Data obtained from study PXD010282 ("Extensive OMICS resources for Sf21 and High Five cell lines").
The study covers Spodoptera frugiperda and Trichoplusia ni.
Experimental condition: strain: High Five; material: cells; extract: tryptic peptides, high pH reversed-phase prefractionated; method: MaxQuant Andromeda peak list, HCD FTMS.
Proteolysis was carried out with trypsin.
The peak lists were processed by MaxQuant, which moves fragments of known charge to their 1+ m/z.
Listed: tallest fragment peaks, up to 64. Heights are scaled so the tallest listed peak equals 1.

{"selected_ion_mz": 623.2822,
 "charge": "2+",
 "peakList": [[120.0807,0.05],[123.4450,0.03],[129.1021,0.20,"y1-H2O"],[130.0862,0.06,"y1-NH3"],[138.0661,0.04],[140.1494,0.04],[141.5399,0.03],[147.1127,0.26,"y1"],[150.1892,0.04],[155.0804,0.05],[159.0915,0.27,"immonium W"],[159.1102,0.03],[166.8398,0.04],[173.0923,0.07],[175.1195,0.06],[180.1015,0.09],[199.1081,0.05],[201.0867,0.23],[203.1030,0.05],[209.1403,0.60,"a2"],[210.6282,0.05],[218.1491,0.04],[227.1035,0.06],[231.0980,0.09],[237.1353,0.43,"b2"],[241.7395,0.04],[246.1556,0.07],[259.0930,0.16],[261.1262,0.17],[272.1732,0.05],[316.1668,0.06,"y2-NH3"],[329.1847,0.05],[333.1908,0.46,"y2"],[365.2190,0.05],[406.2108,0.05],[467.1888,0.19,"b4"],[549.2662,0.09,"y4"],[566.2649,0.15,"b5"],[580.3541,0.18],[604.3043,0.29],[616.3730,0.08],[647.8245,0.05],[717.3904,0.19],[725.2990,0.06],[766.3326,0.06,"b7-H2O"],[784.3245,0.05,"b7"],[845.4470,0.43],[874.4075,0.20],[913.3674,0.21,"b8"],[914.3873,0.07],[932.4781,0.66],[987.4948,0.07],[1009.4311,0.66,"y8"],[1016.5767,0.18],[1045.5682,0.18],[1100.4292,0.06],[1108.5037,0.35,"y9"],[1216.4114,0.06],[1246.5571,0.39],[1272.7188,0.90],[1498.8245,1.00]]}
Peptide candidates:
- HVDDVMSEWK | very strong, 99%
Theoretical neutral mass: 1244.5496 Da | Mass error: +0.2 ppm | Share of listed intensity explained: 37% | Bonds covered: 8 of 9 | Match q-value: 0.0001 | Source protein: Gephyrin (LOC113502955, A0A7E5WIB2) | Residues: 205-214 | Measured neutral mass: 1244.550 Da | Residues the ladder does not order: none